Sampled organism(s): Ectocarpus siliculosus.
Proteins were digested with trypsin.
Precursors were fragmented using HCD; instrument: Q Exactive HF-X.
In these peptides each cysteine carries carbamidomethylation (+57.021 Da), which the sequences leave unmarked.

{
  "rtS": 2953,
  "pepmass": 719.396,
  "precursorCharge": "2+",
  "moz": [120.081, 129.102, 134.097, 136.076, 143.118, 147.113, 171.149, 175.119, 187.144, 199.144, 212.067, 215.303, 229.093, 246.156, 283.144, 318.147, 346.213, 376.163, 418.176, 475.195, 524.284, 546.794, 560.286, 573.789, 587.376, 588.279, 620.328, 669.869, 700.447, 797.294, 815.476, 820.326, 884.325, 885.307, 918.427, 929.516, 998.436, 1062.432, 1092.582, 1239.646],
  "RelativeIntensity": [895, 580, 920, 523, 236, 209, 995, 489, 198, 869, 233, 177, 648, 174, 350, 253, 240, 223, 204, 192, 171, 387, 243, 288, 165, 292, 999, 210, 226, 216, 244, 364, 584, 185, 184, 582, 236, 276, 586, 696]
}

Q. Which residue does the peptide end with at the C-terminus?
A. R = arginine.

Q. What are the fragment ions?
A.
  175.119 y1
  246.156 y2
  700.447 y6
  815.476 y7
  929.516 y8
  1092.582 y9
  546.794 y9++
  1239.646 y10
  620.328 y10++
  669.869 y11++
  199.144 b2
  346.213 b3
  171.149 a2
  120.081 Imm-F
  136.076 Imm-Y

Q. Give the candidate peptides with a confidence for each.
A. VVFYNDLNKVAR (very high)